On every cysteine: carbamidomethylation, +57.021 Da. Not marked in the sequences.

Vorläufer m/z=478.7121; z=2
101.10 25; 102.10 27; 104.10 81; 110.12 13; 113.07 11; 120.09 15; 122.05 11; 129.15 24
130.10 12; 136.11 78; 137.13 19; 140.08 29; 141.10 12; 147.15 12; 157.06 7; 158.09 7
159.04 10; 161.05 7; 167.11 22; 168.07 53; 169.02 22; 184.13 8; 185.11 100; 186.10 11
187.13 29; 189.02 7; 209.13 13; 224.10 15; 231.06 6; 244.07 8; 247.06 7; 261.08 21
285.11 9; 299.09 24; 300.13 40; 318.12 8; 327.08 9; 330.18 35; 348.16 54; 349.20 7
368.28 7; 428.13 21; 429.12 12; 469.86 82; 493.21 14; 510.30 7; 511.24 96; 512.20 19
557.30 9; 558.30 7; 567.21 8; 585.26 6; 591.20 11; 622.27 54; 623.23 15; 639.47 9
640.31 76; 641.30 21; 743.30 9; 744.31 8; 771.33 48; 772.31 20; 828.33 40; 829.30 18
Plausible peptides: {"QGMEYYR[Label:13C(6)15N(4)]": "99%"}
Mods: a heavy SILAC label on R7 | Precursor error: -0.1 ppm | Matched intensity: 64% | Precursor neutral mass: 955.410 Da | Residues whose order the peaks leave open: none
Annotated peaks: 101.10 a1, 104.10 imm(M), 136.11 imm(Y), 167.11 y1-18, 168.07 b2-18, 185.11 y1, 186.10 b2, 299.09 b3-18, 300.13 b3-17, 330.18 y2-18, 348.16 y2, 428.13 b4-18, 469.86 parent-18^2, 493.21 y3-18, 511.24 y3, 512.20 y3 iso1, 591.20 b5-18, 640.31 y4, 641.30 y4 iso1, 771.33 y5, 828.33 y6, 829.30 y6 iso1

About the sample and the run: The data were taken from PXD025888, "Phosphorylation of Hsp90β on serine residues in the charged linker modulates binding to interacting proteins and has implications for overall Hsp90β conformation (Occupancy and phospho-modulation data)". Species sampled: Homo sapiens. Which instrument? Orbitrap Fusion. MS2 resolution: low (0.5 m/z tolerance).